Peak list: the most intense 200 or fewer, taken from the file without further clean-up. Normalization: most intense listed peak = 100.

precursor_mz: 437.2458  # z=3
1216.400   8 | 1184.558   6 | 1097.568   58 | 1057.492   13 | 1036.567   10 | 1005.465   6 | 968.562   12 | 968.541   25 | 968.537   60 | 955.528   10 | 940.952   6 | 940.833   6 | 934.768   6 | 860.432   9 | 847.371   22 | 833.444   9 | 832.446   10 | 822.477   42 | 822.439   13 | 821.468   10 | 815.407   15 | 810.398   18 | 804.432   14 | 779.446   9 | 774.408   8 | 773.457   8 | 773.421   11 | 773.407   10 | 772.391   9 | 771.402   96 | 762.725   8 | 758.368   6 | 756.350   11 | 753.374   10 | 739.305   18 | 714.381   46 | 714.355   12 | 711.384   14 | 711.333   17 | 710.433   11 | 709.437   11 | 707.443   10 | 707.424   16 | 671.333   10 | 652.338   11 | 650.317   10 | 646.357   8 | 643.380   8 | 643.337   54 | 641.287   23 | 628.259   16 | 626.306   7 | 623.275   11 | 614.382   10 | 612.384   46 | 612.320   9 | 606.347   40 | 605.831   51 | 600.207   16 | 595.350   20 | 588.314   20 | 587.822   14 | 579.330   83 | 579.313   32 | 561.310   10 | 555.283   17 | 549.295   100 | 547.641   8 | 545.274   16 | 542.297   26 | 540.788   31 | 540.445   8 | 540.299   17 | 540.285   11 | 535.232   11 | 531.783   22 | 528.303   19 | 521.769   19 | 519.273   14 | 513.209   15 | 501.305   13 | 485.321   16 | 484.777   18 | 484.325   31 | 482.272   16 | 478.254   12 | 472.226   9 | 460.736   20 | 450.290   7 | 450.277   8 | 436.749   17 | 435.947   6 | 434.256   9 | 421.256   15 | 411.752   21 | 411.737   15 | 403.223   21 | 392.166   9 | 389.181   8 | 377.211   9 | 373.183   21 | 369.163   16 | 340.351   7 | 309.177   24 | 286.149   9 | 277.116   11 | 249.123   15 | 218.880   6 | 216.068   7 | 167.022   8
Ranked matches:
- VIEFNKEFKR [very high, 99%]
Mods: none; Molecular formula: C61H96N16O16; Mass error: -2.6 ppm; Matched intensity: 26%; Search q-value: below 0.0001; Protein: Small ribosomal subunit protein bS1 (D1631_12990, A0A3M7L991); Neutral mass: 1308.716 Da; Order taken from the database: F8-R10
Labelled peaks: 450.290 y3; 579.330 y4; 707.424 y5; 821.468 y6; 968.537 y7; 484.777 y7 2+; 1097.568 y8; 549.295 y8 2+; 605.831 y9 2+; 561.310 y4-H2O; 804.432 y6-NH3; 540.285 y8-H2O 2+; 540.788 y8-NH3 2+; 714.381 b6-NH3

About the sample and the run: The origin of the sample is Chryseobacterium nematophagum. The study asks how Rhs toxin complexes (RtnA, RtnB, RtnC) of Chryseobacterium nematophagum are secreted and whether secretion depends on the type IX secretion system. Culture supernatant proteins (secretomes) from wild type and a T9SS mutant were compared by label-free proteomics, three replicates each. Experimental condition: material: culture supernatant (secreted proteins); time: overnight culture; extract: TCA precipitation. Digestion protease: trypsin. The peptides were measured on timsTOF HT.